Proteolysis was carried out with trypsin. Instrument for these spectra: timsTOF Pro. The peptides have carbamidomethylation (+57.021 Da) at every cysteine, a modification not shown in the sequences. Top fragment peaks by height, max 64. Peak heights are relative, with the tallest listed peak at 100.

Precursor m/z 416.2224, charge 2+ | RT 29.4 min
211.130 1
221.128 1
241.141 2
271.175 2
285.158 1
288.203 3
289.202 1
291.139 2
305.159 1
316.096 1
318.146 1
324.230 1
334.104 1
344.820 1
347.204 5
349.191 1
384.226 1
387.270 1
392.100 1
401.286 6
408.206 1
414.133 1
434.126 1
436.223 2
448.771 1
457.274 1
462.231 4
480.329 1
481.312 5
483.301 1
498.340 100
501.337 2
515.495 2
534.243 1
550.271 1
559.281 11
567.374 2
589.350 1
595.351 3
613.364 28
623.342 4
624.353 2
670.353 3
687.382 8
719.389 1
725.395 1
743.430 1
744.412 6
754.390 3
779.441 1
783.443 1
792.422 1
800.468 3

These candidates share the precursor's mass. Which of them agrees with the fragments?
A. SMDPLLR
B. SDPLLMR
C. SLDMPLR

A, which is SMDPLLR. Totals of matched b and y ions: 6 for A, 1 for B and 2 for C.

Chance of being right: 98%
Peak assignments: 498.340 [y4], 613.364 [y5], 401.286 [y3], 744.412 [y6], 481.312 [y4-NH3], 595.351 [y5-H2O], 288.203 [y2], 271.175 [y2-NH3], 480.329 [y4-H2O], 334.104 [b3], 324.230 [int(PLL)], 316.096 [b3-H2O]